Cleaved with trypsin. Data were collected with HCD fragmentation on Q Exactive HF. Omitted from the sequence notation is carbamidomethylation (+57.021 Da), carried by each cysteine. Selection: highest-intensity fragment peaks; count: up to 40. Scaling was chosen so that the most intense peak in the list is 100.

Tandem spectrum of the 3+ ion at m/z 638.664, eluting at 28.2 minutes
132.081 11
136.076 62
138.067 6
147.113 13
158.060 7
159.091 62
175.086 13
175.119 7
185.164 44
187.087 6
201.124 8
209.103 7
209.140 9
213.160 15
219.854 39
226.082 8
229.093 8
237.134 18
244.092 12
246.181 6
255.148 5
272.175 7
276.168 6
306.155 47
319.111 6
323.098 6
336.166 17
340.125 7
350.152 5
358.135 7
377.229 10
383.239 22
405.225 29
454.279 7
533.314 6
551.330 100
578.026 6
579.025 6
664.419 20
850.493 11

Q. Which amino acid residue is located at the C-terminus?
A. Residue: lysine (K).

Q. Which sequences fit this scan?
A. LVENNETTYWIPAHVK
Certainty: very high

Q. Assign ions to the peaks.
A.
551.33: y5
136.08: immonium Y
159.09: immonium W
306.16: PAH internal
185.16: a2
405.23: PAHV internal
383.24: y3
664.42: y6
237.13: HV internal
213.16: b2
147.11: y1
244.09: EN internal
850.49: y7
209.14: HV-CO internal
226.08: EN-H2O internal
229.09: NN internal
358.14: ENN internal
340.13: ENN-H2O internal
209.10: AH internal
454.28: y4
276.17: y5²⁺
246.18: y2
350.15: YW internal

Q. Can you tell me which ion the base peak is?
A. The ion at m/z 551.330 is y5, corresponding to the last 5 residues (PAHVK), charge 1+.

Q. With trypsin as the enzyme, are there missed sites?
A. Count: 0.